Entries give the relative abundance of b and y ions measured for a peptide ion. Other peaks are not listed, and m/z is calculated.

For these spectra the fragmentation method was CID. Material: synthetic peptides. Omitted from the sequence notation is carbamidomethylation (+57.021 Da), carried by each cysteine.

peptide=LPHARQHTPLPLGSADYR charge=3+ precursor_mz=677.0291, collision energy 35
210.1237[1] (b4^2+);
211.1441[1] (b2);
227.1082[1] (y3^2+);
288.1743[3] (b5^2+);
306.1428[1] (y5^2+);
334.6536[1] (y6^2+);
338.1823[59] (y2);
348.2030[2] (b3);
352.2036[2] (b6^2+);
391.1956[2] (y7^2+);
419.2401[1] (b4);
420.7330[3] (b7^2+);
439.7220[9] (y8^2+);
453.2092[2] (y3);
471.2568[28] (b8^2+);
496.2640[3] (y9^2+);
519.7832[5] (b9^2+);
524.2463[2] (y4);
544.7904[9] (y10^2+);
575.3412[3] (b5);
576.3253[34] (b10^2+);
595.3142[10] (y11^2+);
611.2784[7] (y5);
663.8437[7] (y12^2+);
668.2998[83] (y6);
681.3937[1] (b12^2+);
703.3998[4] (b6);
727.8730[4] (y13^2+);
753.4204[4] (b14^2+);
781.3839[7] (y7);
805.9235[3] (y14^2+);
840.4587[7] (b7);
841.4421[10] (y15^2+);
846.4525[100] (b16^2+);
878.4366[38] (y8);
909.9716[9] (y16^2+);
927.9841[4] (b17^2+);
941.5064[12] (b8);
958.4979[4] (y17^2+);
991.5208[2] (y9);
1038.5592[1] (b9);
1088.5735[16] (y10);
1151.6432[4] (b10);
1189.6212[2] (y11);
1248.6960[1] (b11);
1326.6801[1] (y12);
1454.7386[1] (y13)

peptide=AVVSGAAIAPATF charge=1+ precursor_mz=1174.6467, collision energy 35
338.1711[1] (y3);
357.2133[1] (b4);
414.2347[1] (b5);
435.2238[4] (y4);
485.2718[2] (b6);
506.2609[9] (y5);
556.3090[11] (b7);
619.3450[2] (y6);
669.3930[34] (b8);
690.3821[2] (y7);
740.4301[100] (b9);
761.4192[1] (y8);
818.4407[1] (y9);
837.4828[3] (b10);
905.4727[3] (y10);
908.5200[7] (b11);
1004.5411[2] (y11);
1009.5677[27] (b12);
1103.6095[1] (y12)

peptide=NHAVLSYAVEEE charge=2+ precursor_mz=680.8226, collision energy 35
252.1091[1] (b2);
277.1030[11] (y2);
323.1462[2] (b3);
393.2007[1] (b7^2+);
406.1456[23] (y3);
422.2146[9] (b4);
478.2534[13] (b9^2+);
505.2140[16] (y4);
535.2987[20] (b5);
542.7747[26] (b10^2+);
576.2512[17] (y5);
607.2960[60] (b11^2+);
622.3307[13] (b6);
739.3145[11] (y6);
785.3940[12] (b7);
826.3465[14] (y7);
856.4312[37] (b8);
939.4305[9] (y8);
955.4996[100] (b9);
1038.4990[1] (y9);
1084.5422[48] (b10);
1109.5361[1] (y10);
1213.5848[9] (b11)

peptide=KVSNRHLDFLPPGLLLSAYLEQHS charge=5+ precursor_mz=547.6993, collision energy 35
186.0873[1] (y3^2+);
215.1264[1] (b4^2+);
228.1707[1] (b2);
241.4734[2] (b6^3+);
243.1088[6] (y2);
250.6086[2] (y4^2+);
279.1681[1] (b7^3+);
293.1770[1] (b5^2+);
307.1506[17] (y5^2+);
315.2027[1] (b3);
317.5104[1] (b8^3+);
366.5332[5] (b9^3+);
371.1674[12] (y3);
388.6823[19] (y6^2+);
404.2279[23] (b10^3+);
418.2485[2] (b7^2+);
424.2009[5] (y7^2+);
429.2456[1] (b4);
436.5788[32] (b11^3+);
467.7169[7] (y8^2+);
468.9297[12] (b12^3+);
487.9369[7] (b13^3+);
500.2100[67] (y4);
524.2589[25] (y9^2+);
525.6316[23] (b14^3+);
563.3262[15] (b15^3+);
580.8010[6] (y10^2+);
585.3467[2] (b5);
601.0209[14] (b16^3+);
605.8382[100] (b10^2+);
613.2940[39] (y5);
630.0316[26] (b17^3+);
637.3430[2] (y11^2+);
653.7107[16] (b18^3+);
654.3646[15] (b11^2+);
665.8537[8] (y12^2+);
708.0651[27] (b19^3+);
714.3801[46] (y13^2+);
717.3809[1] (y19^3+);
722.4056[2] (b6);
731.4017[27] (b13^2+);
745.7598[19] (b20^3+);
762.9065[25] (y14^2+);
769.4146[12] (y20^3+);
776.3574[20] (y6);
787.9437[52] (b14^2+);
788.7740[11] (b21^3+);
807.4289[1] (y21^3+);
819.4485[1] (y15^2+);
831.4602[1] (b22^3+);
835.4897[1] (b7);
836.4396[1] (y22^3+);
844.4858[25] (b15^2+);
847.3945[5] (y7);
869.4623[1] (y23^3+);
877.1465[1] (b23^3+);
901.0278[1] (b16^2+);
934.4265[5] (y8);
944.5438[1] (b17^2+);
950.4962[1] (y17^2+);
950.5167[1] (b8);
980.0624[23] (b18^2+);
1047.5105[1] (y9);
1061.5940[3] (b19^2+);
1097.5851[1] (b9);
1160.5946[1] (y10);
1210.6396[1] (y21^2+);
1210.6691[1] (b10)